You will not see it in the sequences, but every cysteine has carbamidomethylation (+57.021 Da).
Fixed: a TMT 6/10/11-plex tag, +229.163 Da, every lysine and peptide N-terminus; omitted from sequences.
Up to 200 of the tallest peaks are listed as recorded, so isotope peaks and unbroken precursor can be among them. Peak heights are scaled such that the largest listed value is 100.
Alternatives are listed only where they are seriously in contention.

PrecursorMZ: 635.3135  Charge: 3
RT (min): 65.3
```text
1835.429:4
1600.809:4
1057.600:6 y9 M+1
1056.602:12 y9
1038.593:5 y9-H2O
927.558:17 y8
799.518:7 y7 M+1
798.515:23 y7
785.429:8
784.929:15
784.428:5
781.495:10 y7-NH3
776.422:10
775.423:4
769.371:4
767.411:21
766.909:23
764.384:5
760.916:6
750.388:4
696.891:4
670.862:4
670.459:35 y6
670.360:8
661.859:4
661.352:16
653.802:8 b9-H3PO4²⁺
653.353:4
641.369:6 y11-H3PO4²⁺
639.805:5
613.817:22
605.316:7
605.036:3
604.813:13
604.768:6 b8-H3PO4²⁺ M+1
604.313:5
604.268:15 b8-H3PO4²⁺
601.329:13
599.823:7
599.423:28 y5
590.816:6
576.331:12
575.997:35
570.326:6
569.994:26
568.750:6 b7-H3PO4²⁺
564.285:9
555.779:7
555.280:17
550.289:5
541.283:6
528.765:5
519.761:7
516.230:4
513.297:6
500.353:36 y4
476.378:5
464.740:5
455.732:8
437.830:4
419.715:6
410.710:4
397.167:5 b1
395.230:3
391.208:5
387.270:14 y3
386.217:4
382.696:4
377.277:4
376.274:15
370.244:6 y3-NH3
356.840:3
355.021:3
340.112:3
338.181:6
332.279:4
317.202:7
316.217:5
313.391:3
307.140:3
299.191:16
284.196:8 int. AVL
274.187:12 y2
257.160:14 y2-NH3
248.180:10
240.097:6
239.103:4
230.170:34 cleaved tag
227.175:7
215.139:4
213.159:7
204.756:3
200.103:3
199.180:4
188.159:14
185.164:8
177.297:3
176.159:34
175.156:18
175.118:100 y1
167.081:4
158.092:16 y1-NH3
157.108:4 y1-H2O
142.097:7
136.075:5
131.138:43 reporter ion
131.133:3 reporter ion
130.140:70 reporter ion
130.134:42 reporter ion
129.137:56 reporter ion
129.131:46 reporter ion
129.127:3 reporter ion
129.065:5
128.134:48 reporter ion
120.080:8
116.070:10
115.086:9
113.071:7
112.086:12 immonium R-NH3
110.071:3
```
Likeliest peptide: S[Phospho]QS[Phospho]REEQAVLLVR
Posterior probability: 0.99
Chemical formula: C71[13C]4H133N22[15N]O30P2
Theoretical neutral mass: 1902.9168 Da
Mass error: +1.0 ppm
Bond coverage: 10 of 12
Source protein: GAS2-like protein 1 (GAS2L1, Q99501)
Location: 436-448
Neutral mass: 1902.919 Da
Stretches of unproven order: Q2-R4

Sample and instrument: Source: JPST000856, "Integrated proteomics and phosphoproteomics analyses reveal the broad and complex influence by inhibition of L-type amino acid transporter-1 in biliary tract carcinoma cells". Species: Homo sapiens. Sample details: strain: KKU-100; material: biliary tract cancer cells; extract: IMAC phosphopeptide enrichment. Cleaved with trypsin. The data come from Q Exactive.